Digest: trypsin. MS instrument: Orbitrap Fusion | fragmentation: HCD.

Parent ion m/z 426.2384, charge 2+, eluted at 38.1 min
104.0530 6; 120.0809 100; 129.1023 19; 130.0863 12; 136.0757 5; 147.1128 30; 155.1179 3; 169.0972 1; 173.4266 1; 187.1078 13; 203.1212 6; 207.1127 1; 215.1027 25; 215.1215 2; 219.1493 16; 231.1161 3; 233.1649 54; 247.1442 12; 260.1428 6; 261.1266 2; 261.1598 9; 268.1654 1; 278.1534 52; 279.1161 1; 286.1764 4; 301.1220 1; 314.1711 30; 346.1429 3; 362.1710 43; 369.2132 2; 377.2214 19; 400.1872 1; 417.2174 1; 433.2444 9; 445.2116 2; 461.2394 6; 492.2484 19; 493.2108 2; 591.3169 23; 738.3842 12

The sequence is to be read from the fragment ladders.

At charge 2+, a precursor m/z of 426.2384 gives a neutral mass of 850.462 Da.

y ions, from the C-terminus, starting at water plus a proton (19.018):
y1 147.1128: +128.0950 = K
y2 278.1534: +131.0406 = M
y3 377.2214: +99.0680 = V
y4 492.2484: +115.0270 = D
y5 591.3169: +99.0685 = V
y6 738.3842: +147.0673 = F
MH+ minus the last y ion: 113.09 = L/I

The spectrum is assigned to LFVDVMK, calculated mass 850.462 Da. The steps do not tell L from I, so the letters chosen there are not shown by the ladders.

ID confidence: 99%
Annotated peaks: [(120.08, "imm. F"), (233.16, "a2"), (278.15, "y2"), (362.17, "int. FVD"), (147.11, "y1"), (314.17, "int. VDV"), (215.10, "int. VD"), (591.32, "y5"), (492.25, "y4"), (377.22, "y3"), (129.10, "y1-H2O"), (219.15, "int. FV-CO"), (187.11, "int. VD-CO"), (738.38, "y6"), (130.09, "y1-NH3"), (247.14, "int. FV"), (261.16, "b2"), (461.24, "int. FVDV"), (104.05, "imm. M"), (203.12, "int. VM-CO"), (260.14, "y2-H2O"), (346.14, "int. DVM"), (231.12, "int. VM"), (445.21, "int. VDVM"), (261.13, "y2-NH3")]